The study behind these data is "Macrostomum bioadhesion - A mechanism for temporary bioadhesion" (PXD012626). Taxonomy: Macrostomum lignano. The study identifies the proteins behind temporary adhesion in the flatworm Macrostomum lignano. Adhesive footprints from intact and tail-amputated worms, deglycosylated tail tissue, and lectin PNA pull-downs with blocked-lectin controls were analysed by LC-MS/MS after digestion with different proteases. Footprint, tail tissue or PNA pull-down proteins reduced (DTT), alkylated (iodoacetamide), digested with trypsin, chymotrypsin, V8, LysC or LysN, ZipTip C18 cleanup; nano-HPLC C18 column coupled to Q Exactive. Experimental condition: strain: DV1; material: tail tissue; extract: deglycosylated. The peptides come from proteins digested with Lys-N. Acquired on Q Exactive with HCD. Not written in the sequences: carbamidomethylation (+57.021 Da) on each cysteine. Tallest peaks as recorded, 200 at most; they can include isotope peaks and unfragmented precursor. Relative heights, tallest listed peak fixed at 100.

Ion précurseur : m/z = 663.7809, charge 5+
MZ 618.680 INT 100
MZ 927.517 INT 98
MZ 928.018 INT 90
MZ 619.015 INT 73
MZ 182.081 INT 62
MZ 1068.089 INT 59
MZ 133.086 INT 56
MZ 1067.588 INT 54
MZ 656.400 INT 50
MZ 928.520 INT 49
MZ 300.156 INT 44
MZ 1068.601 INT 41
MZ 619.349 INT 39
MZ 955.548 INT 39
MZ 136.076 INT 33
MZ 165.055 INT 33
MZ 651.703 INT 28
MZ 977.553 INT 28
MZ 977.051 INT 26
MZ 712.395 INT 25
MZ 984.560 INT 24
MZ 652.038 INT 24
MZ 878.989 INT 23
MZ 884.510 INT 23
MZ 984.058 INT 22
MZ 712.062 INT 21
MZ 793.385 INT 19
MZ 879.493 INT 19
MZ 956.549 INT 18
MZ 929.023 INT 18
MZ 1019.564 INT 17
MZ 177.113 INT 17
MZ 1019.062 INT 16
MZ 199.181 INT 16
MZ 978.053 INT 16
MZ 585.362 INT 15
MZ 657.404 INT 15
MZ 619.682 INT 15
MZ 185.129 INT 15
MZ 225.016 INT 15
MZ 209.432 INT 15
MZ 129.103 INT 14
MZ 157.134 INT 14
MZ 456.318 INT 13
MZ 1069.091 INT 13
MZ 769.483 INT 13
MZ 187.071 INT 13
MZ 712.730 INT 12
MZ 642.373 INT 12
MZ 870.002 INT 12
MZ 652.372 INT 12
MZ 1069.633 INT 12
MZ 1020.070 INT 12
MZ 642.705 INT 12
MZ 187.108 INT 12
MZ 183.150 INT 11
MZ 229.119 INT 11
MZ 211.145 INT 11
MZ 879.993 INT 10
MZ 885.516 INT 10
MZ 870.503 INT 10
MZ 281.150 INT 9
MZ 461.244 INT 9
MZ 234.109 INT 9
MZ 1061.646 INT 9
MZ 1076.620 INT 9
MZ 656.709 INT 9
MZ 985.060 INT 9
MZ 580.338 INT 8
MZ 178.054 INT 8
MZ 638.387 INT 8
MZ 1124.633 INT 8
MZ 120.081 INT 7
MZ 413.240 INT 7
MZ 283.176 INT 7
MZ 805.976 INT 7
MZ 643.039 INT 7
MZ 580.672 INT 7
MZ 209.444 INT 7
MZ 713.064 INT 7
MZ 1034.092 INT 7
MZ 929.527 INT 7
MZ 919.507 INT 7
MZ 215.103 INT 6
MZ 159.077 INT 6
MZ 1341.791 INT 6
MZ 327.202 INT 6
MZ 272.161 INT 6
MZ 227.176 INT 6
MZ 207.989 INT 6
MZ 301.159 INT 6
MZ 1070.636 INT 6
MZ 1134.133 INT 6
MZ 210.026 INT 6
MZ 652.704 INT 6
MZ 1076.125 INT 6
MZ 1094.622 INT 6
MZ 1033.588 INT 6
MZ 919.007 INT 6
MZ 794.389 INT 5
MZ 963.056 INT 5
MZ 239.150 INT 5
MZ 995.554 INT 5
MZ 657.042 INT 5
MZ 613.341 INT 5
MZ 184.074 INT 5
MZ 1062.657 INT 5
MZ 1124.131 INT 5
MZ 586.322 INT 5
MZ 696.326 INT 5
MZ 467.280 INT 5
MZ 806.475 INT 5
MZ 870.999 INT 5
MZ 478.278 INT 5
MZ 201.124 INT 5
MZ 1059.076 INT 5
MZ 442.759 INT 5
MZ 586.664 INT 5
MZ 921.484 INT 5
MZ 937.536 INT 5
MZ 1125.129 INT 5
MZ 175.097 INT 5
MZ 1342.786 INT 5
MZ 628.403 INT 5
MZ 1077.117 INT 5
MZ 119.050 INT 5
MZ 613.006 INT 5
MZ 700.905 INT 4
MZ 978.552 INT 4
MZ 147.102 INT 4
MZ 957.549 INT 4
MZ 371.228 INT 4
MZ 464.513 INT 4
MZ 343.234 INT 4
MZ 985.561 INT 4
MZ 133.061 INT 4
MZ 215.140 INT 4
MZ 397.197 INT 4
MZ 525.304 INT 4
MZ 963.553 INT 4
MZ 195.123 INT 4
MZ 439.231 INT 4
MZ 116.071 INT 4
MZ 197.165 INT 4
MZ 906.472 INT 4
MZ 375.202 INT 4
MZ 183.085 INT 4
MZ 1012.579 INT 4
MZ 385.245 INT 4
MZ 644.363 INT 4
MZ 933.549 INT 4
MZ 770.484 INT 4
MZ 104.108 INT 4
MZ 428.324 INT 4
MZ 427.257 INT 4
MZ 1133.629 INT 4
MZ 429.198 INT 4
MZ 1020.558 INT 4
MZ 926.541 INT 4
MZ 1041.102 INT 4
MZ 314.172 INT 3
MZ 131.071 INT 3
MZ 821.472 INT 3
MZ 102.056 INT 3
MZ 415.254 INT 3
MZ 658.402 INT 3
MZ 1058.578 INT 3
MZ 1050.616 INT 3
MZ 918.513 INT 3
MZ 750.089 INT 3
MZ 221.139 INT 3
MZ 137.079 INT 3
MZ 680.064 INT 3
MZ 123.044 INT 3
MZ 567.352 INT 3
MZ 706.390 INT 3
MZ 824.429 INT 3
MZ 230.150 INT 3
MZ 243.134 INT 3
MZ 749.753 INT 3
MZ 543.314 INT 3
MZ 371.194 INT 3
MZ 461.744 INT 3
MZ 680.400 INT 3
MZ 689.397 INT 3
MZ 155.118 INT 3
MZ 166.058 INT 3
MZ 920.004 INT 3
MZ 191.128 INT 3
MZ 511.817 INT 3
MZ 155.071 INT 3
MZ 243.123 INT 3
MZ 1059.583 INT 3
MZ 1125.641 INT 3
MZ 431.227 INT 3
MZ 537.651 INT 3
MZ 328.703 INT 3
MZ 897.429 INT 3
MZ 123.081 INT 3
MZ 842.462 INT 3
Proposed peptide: KTLIEALDAIIPPERPTDKPLRLPLQDVY
Conf.: highly likely, 90%
Chemical formula: C152H252N38O44 | Error: +1.0 ppm | Share of listed intensity explained: 32% | Cleavages seen: 14 of 28 | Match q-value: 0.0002
Ions assigned: immonium E at 102.056 | immonium Y at 136.076 | immonium Y 13C at 137.079 | y1 at 182.081 | y1 13C at 183.085 | b2 at 230.150 | y2 at 281.150 | int(ALD) at 300.156 | int(ALD) 13C at 301.159 | int(IEA) at 314.172 | b6²⁺ at 328.703 | b3 at 343.234 | int(ALDA) at 371.194 | b7²⁺ at 385.245 | int(LDAI) at 413.240 | int(LIEA) at 427.257 | a4 at 428.324 | int(EALD) at 429.198 | b8²⁺ at 442.759 | b4 at 456.318 | b9²⁺ at 478.278 | b5-H2O at 567.352 | b5 at 585.362 | a6 at 628.403 | b6-H2O at 638.387 | int(PTDKPL) at 652.372 | b6 at 656.400 | b6 13C at 657.404 | b6 13C2 at 658.402 | y18³⁺ at 712.062 | y18³⁺ 13C at 712.395 | y18³⁺ 13C2 at 712.730 | y18³⁺ 13C3 at 713.064 | y19³⁺ at 749.753 | y19³⁺ 13C at 750.089 | b7 at 769.483 | b7 13C at 770.484 | b8 at 884.510 | b8 13C at 885.516 | b9-H2O at 937.536 | b9 at 955.548 | b9 13C at 956.549 | b9 13C2 at 957.549 | y17²⁺ at 1019.062 | y17²⁺ 13C at 1019.564 | y17²⁺ 13C2 at 1020.070 | b10-H2O at 1050.616 | y18-H2O²⁺ at 1058.578 | y18-NH3²⁺ at 1059.076 | y18-NH3²⁺ 13C at 1059.583 | y18²⁺ at 1067.588 | y18²⁺ 13C at 1068.089 | y19²⁺ at 1124.131 | y19²⁺ 13C at 1124.633 | y19²⁺ 13C2 at 1125.129 | y19²⁺ 13C3 at 1125.641 | y11 at 1341.791 | y11 13C at 1342.786